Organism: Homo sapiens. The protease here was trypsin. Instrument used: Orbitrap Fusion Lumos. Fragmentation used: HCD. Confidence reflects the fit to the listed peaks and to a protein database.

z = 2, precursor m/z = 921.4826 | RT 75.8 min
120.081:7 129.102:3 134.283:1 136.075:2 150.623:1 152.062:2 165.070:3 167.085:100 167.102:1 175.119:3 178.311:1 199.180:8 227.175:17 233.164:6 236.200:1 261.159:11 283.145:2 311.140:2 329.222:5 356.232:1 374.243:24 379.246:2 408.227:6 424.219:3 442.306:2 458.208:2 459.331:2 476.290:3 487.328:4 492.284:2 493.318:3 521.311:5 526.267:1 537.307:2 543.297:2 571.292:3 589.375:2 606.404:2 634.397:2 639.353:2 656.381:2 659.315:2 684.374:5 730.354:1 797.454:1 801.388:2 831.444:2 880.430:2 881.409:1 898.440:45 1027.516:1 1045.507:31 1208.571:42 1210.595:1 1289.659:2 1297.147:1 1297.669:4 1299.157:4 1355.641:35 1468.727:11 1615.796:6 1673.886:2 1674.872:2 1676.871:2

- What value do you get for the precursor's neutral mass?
  1840.951 Da, where the mass equals 2 times (m/z − 1.00728).

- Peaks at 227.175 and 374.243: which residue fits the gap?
  The step is 147.068; phenylalanine (F) has residue mass 147.068 and matches it.

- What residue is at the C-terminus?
  That is arginine (R).

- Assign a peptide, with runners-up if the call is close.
  * ILFLFYFPAAYYASR (prob. 0.99)

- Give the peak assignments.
  898.440 = y8, 1208.571 = y10, 1355.641 = y11, 1045.507 = y9, 374.243 = b3, 227.175 = b2, 261.159 = int. LF, 1468.727 = y12, 199.180 = a2, 120.081 = immonium F, 233.164 = int. LF-CO, 1615.796 = y13, 408.227 = int. FLF, 521.311 = int. LFLF, 487.328 = b4, 424.219 = int. LFY, 571.292 = int. FLFY, 175.119 = y1, 136.075 = immonium Y, 311.140 = int. FY, 459.331 = a4, 634.397 = b5, 801.388 = y7, 659.315 = y5, 283.145 = int. FY-CO, 458.208 = int. FYF, 606.404 = a5, 880.430 = y8-H2O, 730.354 = y6, 881.409 = y8-NH3, 797.454 = b6, 356.232 = b3-H2O

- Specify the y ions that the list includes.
  y1, y5, y6, y7, y8, y9, y10, y11, y12 and y13.

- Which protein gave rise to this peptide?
  Glucose-6-phosphatase 3 (G6PC3, Q9BUM1), residues 37 to 51.